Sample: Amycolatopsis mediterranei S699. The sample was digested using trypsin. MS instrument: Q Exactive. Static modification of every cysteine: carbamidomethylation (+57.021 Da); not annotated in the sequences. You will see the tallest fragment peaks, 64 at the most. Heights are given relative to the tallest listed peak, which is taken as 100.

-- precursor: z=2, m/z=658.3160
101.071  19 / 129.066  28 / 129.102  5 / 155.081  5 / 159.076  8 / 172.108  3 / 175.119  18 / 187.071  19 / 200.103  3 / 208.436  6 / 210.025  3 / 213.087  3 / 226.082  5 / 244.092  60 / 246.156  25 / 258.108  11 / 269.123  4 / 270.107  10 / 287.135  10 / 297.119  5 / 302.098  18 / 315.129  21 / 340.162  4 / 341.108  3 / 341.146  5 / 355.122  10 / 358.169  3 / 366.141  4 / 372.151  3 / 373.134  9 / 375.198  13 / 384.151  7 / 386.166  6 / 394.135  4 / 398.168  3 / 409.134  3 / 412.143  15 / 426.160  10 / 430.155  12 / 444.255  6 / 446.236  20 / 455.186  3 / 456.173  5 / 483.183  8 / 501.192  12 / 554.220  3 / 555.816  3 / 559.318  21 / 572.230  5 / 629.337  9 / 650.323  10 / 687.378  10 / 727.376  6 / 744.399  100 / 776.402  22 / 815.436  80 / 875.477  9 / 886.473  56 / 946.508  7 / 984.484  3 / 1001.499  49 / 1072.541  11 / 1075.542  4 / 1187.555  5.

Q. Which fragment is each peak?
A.
175.119 y1 +R
246.156 y2 +A
375.198 y3 +E
446.236 y4 +A
559.318 y5 +L
687.378 y6 +Q
744.399 y7 +G
815.436 y8 +A
886.473 y9 +A
1001.499 y10 +D
1072.541 y11 +A
1187.555 y12 +D
129.066 b2 +GA
244.092 b3 +D
315.129 b4 +A
430.155 b5 +D
501.192 b6 +A
572.230 b7 +A
358.169 y3-NH3
727.376 y7-NH3
226.082 b3-H2O
297.119 b4-H2O
412.143 b5-H2O
483.183 b6-H2O
554.220 b7-H2O
101.071 a2
287.135 a4
159.076 internal AD-CO
187.071 internal AD
200.103 internal AAG
258.108 internal ADA
302.098 internal DAD
373.134 internal ADAD

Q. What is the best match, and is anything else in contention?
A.
#1 GADADAAGQLAEAR (confidence 99%)

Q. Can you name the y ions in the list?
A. y1, y2, y3, y4, y5, y6, y7, y8, y9, y10, y11 and y12.

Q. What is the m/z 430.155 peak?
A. For m/z 430.155, the assignment is b5: the first 5 residues (GADAD), charge 1+.